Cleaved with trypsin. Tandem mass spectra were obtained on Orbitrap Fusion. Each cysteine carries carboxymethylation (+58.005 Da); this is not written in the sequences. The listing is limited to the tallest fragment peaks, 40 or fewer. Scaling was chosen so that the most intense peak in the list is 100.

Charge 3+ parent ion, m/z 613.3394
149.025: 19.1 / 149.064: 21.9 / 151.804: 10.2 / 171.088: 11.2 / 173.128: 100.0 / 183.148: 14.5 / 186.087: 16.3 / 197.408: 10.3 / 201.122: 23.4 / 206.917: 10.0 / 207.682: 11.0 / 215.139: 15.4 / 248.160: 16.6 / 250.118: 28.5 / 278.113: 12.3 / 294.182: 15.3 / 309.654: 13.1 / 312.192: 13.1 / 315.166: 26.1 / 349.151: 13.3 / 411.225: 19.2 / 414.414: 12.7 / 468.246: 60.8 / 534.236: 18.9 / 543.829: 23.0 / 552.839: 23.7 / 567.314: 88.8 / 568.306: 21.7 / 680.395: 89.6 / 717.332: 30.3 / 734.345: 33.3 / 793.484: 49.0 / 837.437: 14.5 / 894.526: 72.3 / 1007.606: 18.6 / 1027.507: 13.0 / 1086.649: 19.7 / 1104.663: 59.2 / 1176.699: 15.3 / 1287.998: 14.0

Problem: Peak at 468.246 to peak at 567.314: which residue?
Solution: Gap of 99.068 observed, consistent with residue mass 99.068 for valine (V).

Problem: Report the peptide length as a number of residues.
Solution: 17 residues in total.

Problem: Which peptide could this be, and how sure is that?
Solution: {"SINYGQAPLTLLVGYTK": 0.99}

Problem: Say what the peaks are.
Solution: a2 173.13, y6 680.40, y5 567.31, y8 894.53, y4 468.25, y10 1104.66, y7 793.48, b7 734.35, int. NY-CO 250.12, b3 315.17, y10++ 552.84, b2 201.12, y10-H2O++ 543.83, y10-H2O 1086.65, y3 411.23, y9 1007.61, y2 248.16, int. GQ 186.09, int. LT 215.14, int. PLT-H2O 294.18, int. YGQ 349.15, int. PLT 312.19, b10-H2O 1027.51, int. NY 278.11

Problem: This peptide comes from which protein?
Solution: Vitamin D-binding protein (GC, Q3MHN5, Bos taurus), residues 164 to 180.

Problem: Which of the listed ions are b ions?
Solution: b2, b3 and b7.